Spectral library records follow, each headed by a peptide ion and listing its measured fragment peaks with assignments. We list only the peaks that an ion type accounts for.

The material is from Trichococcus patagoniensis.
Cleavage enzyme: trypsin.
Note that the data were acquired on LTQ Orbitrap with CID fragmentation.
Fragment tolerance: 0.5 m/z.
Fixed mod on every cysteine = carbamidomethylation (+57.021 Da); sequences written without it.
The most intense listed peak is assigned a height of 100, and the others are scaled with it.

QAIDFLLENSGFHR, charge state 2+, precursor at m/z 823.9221
814.6 = 100.0 <p-H2O++>
959.4 = 95.0 <y8>
846.1 = 77.7 <y7>
724.4 = 61.4 <y12++>
1072.6 = 53.5 <y9>
784.2 = 41.8 <b7-NH3>
960.3 = 38.1 <y8 M+1>
410.9 = 37.3 <b4-NH3>
1335.5 = 29.9 <b12>
1114.5 = 29.0 <b10-NH3>
516.1 = 27.0 <y4>
410.1 = 22.1 <b4-H2O>
Estimated confidence: secure

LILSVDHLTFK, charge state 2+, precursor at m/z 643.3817
530.1 = 100.0 <y9++>
1059.3 = 65.4 <y9>
946.3 = 62.0 <y8>
760.4 = 46.3 <y6>
634.1 = 26.1 <p-H2O++>
859.3 = 24.6 <y7>
586.7 = 12.8 <y10++>
992.2 = 12.7 <b9>
891.5 = 12.4 <b8>
1060.3 = 12.1 <y9 M+1>
1139.3 = 10.1 <b10>
1041.3 = 9.6 <y9-H2O>
860.4 = 8.0 <y7 M+1>
627.3 = 4.8 <y5-H2O>
892.7 = 4.7 <b8 M+1>
993.1 = 3.9 <b9 M+1>
Estimated confidence: secure

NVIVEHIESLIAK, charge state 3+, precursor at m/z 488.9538
626.4 = 100.0 <y11++>
569.7 = 18.6 <y10++>
409.3 = 9.3 <b4-NH3>
692.4 = 7.3 <b6>
693.3 = 2.3 <b6 M+1>
444.4 = 2.3 <y4>
Estimated confidence: probable

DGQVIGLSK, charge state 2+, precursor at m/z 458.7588
449.4 = 100.0 <p-H2O++>
517.2 = 35.4 <y5>
616.4 = 34.0 <y6>
404.1 = 25.2 <y4>
513.0 = 16.0 <b5>
400.1 = 11.0 <b4>
301.1 = 10.6 <b3>
372.7 = 9.7 <y7++>
234.3 = 8.2 <y2>
283.1 = 6.7 <b3-H2O>
173.0 = 3.8 <b2>
665.4 = 3.5 <b7-H2O>
347.1 = 3.3 <y3>
744.4 = 2.8 <y7>
Estimated confidence: secure

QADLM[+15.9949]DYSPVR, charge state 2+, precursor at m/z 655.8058
646.8 = 100.0 <p-H2O++>
458.3 = 10.7 <y4>
883.3 = 10.1 <y7>
736.3 = 9.0 <y6>
371.3 = 7.0 <y3>
673.2 = 5.9 <b6-NH3>
1111.5 = 4.9 <y9>
621.3 = 4.8 <y5>
672.3 = 3.6 <b6-H2O>
853.3 = 2.5 <b7>
604.3 = 2.3 <y5-NH3>
996.5 = 2.2 <y8>
Estimated confidence: secure